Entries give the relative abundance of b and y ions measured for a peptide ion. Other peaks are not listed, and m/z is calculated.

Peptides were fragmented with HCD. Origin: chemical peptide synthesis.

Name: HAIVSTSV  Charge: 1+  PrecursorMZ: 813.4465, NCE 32
209.103 (100) "b2"
322.187 (87) "b3"
421.256 (65) "b4"
508.288 (16) "b5"
609.336 (8) "b6"
696.367 (6) "b7"
205.118 (4) "y2"
393.198 (3) "y4"
492.266 (3) "y5"
605.350 (3) "y6"
306.166 (2) "y3"

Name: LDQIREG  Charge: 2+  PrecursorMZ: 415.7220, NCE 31
717.353 (100) "y6"
602.326 (74) "y5"
474.267 (27) "y4"
361.183 (21) "y3"
229.118 (14) "b2"
357.177 (7) "b3"

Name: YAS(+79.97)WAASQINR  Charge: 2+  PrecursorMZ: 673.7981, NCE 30
688.374 (100) "y6"
759.411 (90) "y7"
617.337 (54) "y5"
945.490 (26) "y8"
402.246 (16) "y3"
530.305 (16) "y4"
235.108 (15) "b2"
402.106 (14) "b3"
289.162 (11) "y2"
1112.488 (9) "y9"
175.119 (8) "y1"
473.249 (4) "y8++"
344.690 (1) "y6++"
1183.526 (1) "y10"

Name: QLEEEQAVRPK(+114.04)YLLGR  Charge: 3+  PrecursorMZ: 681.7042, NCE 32
901.481 (100) "y14++"
836.960 (53) "y13++"
707.917 (51) "y11++"
772.439 (50) "y12++"
643.888 (41) "y10++"
558.835 (22) "y8++"
608.370 (20) "y9++"
960.562 (15) "y7"
958.023 (13) "y15++"
242.150 (8) "b2"
175.119 (6) "y1"
480.785 (5) "y7++"
371.193 (4) "b3"
621.372 (4) "y5"
232.140 (2) "y2"
345.224 (2) "y3"
458.309 (2) "y4"

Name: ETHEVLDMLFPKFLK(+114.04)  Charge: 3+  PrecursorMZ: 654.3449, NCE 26
746.456 (100) "y5"
955.419 (48) "b8"
1068.503 (45) "b9"
893.524 (32) "y6"
261.156 (24) "y1"
824.378 (20) "b7"
373.732 (19) "y5++"
447.266 (18) "y6++"
534.755 (14) "b9++"
478.213 (13) "b8++"
850.939 (13) "b14++"
374.240 (10) "y2"
1215.571 (9) "b10"
794.397 (7) "b13++"
569.328 (6) "y8++"
596.267 (6) "b5"
608.289 (6) "b10++"
1006.608 (5) "y7"
709.352 (4) "b6"
865.969 (4) "y13++"
649.403 (3) "y4"
368.156 (2) "b3"
412.693 (2) "b7++"
497.199 (2) "b4"
503.808 (2) "y7++"